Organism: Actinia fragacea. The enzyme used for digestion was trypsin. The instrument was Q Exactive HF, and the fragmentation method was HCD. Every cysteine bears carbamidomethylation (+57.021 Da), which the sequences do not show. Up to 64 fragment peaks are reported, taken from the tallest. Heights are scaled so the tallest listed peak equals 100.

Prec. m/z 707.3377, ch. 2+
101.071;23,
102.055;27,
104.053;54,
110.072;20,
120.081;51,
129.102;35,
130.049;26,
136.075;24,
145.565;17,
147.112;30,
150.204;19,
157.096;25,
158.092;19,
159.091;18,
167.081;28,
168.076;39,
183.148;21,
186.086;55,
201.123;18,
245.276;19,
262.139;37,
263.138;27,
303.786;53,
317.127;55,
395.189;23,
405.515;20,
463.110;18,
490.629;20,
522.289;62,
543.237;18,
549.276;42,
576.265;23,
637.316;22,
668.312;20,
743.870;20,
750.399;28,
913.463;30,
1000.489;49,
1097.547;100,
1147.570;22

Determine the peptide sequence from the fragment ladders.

The precursor sits at m/z 707.3377 with charge 2+, so the neutral mass is 1412.661 Da.

y-ion series, C-terminus onward, starting at 19.018 (water plus a proton):
y1 147.112: +128.094 = K
y2 262.139: +115.027 = D
y4 522.289: +260.150 = maybe F + L/I; order not shown
y5 637.316: +115.027 = D
y6 750.399: +113.083 = L/I
y7 913.463: +163.064 = Y
y8 1000.489: +87.026 = S
y9 1097.547: +97.058 = P
How far from the last y ion to MH+? 316.12 = maybe C(+57.02) + R; order not shown

From the N-terminus, the b series, with one proton (1.007) as its origin:
b2 186.086: +185.079 = maybe A + N, or G + Q; order not shown
b3 317.127: +131.041 = M

Together the steps give {185.079}MPSYLD{260.150}DK, with each open stretch written as its mass. Any L could be I.

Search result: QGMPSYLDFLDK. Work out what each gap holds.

The gap of 185.079 is QG, calculated 185.080.
The gap of 260.150 is FL, calculated 260.152.
Peptide mass: 1412.665 Da (calculated).

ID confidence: 0.99
Fragment matches: a1 (101.07) | immonium M (104.05) | immonium F (120.08) | y1-H2O (129.10) | immonium Y (136.08) | y1 (147.11) | a2 (158.09) | b2-H2O (168.08) | b2 (186.09) | y2 (262.14) | b3 (317.13) | y4 (522.29) | y9++ (549.28) | int(PSYLD) (576.27) | y5 (637.32) | y6 (750.40) | y7 (913.46) | y8 (1000.49) | y9 (1097.55)